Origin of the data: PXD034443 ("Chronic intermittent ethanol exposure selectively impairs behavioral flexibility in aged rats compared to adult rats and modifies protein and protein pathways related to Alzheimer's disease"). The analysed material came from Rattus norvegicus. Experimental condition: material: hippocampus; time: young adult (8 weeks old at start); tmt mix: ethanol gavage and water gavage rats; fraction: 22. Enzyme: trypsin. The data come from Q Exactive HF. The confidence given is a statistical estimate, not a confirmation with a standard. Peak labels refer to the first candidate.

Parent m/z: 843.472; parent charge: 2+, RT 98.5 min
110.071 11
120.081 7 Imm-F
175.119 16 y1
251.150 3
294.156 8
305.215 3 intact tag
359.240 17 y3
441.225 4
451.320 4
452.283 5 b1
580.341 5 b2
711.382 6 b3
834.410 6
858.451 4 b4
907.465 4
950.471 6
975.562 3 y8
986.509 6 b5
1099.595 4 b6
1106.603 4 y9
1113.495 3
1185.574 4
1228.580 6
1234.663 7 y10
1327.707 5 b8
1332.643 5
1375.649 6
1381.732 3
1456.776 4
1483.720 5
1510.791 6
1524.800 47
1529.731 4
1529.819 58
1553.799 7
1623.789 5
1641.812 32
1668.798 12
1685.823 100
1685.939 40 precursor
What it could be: {"[TMTpro]-FQMFQLIDIAR": 0.99}
Chemical formula: C72[13C]7H125N17[15N]2O19S | Monoisotopic mass: 1684.9295 Da | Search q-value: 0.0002 | Protein match: RAF proto-oncogene serine/threonine-protein kinase (Raf1, P11345) | Protein's organism: Rattus norvegicus | Residues whose order the peaks leave open: I7-D8, I9-A10